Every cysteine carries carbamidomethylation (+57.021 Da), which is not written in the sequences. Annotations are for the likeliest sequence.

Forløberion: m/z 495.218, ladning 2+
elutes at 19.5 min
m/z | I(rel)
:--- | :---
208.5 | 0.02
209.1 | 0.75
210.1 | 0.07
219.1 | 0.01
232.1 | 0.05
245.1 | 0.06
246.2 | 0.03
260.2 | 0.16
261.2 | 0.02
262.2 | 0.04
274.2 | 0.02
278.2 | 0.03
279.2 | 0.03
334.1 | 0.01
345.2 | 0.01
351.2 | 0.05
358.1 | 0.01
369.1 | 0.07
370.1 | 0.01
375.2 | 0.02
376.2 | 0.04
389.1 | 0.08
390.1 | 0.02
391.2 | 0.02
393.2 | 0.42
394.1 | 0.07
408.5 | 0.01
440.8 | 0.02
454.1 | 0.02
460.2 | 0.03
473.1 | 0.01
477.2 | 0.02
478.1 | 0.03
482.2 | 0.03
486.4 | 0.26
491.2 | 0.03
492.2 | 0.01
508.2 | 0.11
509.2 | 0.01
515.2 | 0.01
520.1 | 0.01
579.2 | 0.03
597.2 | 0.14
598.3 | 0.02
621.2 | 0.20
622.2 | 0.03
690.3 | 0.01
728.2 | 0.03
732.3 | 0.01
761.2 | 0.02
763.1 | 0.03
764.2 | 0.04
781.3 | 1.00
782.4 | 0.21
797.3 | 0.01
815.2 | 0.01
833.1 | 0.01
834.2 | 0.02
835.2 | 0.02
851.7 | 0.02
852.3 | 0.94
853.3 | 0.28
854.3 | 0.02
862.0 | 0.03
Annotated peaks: y2 (262.2), y3 (393.2), y4 (508.2), y5 (621.2), y6 (781.3), y7 (852.3), b2 (209.1), b3 (369.1), b4 (482.2), b5 (597.2), b6 (728.2), y2-NH3 (245.1), y3-NH3 (376.2), y4-NH3 (491.2), y6-NH3 (764.2), b3-H2O (351.2), b5-H2O (579.2), prec-H2O++ (486.4), b3 13C (370.1), y3 13C (394.1), y4-NH3 13C (492.2), y4 13C (509.2), b5 13C (598.3), y5 13C (622.2), y6 13C (782.4), y7 13C (853.3)
Suggested sequence: HACLDMSR (prob. 99%)
PTMs: only the fixed ones | Calculated mass: 988.4219 Da | Share of listed intensity explained: 83% | Cleavages seen: 6 of 7 | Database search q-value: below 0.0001 | Protein match: Cyclo(L-leucyl-L-leucyl) synthase (yvmC, O34351) | Location: 145-152 | Organism: Bacillus subtilis | Precursor neutral mass: 988.421 Da | Order taken from the database: S7-R8

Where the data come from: The sample comes from Bacillus subtilis subsp. subtilis NCIB 3610 = ATCC 6051 = DSM 10. The protease here was trypsin. Fragmentation: HCD. Low-resolution MS/MS; allow 0.5 m/z on fragment masses.